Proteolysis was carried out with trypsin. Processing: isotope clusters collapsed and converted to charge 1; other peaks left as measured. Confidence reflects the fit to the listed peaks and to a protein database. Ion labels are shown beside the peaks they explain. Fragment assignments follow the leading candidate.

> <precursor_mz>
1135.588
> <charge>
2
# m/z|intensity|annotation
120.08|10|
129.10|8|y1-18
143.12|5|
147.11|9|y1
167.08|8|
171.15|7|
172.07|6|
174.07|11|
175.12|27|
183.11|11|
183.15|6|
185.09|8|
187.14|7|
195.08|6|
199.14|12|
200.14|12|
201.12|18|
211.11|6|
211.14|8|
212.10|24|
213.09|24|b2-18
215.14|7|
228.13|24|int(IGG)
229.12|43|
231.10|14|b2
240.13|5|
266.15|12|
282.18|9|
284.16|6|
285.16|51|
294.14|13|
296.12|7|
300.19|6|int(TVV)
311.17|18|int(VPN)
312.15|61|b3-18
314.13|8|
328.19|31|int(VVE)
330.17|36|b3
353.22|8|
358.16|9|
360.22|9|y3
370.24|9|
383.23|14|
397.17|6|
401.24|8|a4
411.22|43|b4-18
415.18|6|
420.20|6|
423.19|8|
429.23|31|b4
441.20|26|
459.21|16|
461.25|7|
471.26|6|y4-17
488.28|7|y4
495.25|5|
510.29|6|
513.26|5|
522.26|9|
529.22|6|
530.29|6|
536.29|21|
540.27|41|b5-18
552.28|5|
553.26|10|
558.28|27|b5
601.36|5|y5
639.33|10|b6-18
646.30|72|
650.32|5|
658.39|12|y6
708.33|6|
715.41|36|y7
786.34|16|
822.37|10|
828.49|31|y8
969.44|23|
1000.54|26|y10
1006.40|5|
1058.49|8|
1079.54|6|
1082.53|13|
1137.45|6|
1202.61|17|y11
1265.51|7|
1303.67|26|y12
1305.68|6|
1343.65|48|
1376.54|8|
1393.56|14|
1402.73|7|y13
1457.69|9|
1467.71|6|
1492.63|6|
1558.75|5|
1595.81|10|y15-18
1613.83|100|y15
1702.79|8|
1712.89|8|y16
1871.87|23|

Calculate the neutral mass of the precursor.
Applying (m/z − 1.00728) × 2 yields 2269.161 Da.

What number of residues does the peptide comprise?
Residues: 21.

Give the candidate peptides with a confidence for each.
ETVVEVPNVTW(ox)GDIGGLQNVK
Match confidence: good
Other contenders: n/a

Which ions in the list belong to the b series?
b2, b3, b4 and b5.